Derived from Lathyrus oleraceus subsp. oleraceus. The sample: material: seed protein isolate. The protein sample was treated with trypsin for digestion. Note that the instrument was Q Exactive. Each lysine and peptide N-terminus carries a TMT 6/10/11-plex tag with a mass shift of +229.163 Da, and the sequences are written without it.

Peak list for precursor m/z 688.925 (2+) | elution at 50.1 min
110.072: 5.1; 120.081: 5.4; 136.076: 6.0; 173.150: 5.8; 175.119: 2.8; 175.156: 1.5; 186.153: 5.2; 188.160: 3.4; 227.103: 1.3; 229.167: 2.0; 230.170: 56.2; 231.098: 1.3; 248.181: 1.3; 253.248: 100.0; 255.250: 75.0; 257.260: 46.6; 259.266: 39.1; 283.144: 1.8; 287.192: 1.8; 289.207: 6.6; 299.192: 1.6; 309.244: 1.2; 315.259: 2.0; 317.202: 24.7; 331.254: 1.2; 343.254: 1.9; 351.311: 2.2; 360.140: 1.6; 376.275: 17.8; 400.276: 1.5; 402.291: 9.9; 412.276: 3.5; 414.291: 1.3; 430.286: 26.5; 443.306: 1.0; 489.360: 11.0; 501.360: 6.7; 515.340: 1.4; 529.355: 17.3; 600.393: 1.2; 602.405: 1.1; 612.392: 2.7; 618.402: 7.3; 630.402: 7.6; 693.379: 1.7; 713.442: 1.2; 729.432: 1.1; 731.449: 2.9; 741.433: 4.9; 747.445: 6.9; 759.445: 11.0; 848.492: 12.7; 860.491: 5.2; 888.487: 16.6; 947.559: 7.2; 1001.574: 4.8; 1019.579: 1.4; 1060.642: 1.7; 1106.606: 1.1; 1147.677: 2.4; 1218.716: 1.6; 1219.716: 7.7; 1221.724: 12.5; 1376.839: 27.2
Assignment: SLVTEELK (very strong, 98%)
Calculated monoisotopic mass: 1375.8328 Da; Explained intensity: 46%
Peak assignments:
- 230.17: tag ion
- 1376.84: p
- 430.29: b2
- 317.20: b1
- 376.28: y1
- 529.36: b3
- 888.49: b6
- 848.49: y5
- 759.45: b5
- 489.36: y2
- 402.29: a2
- 630.40: b4
- 618.40: y3
- 947.56: y6
- 747.45: y4
- 501.36: a3
- 289.21: a1
- 860.49: a6
- 741.43: b5-H2O
- 1001.57: b7
- 412.28: b2-H2O
- 731.45: a5
- 612.39: b4-H2O
- 1060.64: y7
- 360.14: internal TEE
- 600.39: y3-H2O
- 729.43: y4-H2O
- 602.41: a4